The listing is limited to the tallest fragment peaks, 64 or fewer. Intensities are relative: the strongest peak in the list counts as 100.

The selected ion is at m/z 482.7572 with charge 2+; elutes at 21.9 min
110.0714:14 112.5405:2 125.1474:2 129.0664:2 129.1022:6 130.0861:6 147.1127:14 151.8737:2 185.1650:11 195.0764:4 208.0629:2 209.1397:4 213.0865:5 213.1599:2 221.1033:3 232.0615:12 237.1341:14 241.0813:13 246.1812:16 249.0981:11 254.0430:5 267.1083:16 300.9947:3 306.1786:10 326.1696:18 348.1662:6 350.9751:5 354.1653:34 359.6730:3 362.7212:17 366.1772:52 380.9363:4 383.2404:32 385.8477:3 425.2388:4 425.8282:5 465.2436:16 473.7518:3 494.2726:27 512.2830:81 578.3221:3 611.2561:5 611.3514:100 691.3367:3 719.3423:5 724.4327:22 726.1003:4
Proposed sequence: [Gln->pyro-Glu]-QEIVEHVK, 0.99
Chemical formula: C43H69N11O14
Calculated monoisotopic mass: 963.5025 Da
Error: -2.8 ppm
Backbone bonds with an ion: 6 of 7
Protein match: Leucine-rich repeat-containing protein 27 (LRRC27, Q9C0I9)
Position in protein: 267-274
Organism: Homo sapiens
Precursor neutral mass: 963.500 Da
Stretches of unproven order: Q1-E2
Peaks accounted for:
| m/z | ion |
|---|---|
| 110.07 | Imm-H |
| 129.10 | y1-H2O |
| 130.09 | y1-NH3 |
| 147.11 | y1 |
| 185.17 | int. IV-CO |
| 209.14 | int. HV-CO |
| 213.09 | a2 |
| 213.16 | int. IV |
| 237.13 | int. HV |
| 241.08 | b2 |
| 246.18 | y2 |
| 249.10 | int. EH-H2O |
| 267.11 | int. EH |
| 306.18 | y5++ |
| 326.17 | a3 |
| 348.17 | int. VEH-H2O |
| 354.17 | b3 |
| 362.72 | y6++ |
| 366.18 | int. VEH |
| 383.24 | y3 |
| 465.24 | int. VEHV |
| 473.75 | precursor-H2O++ |
| 494.27 | y4-H2O |
| 512.28 | y4 |
| 611.35 | y5 |
| 691.34 | a6 |
| 719.34 | b6 |
| 724.43 | y6 |

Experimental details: Source organism: Homo sapiens. Digest: trypsin. Fragmentation type: HCD.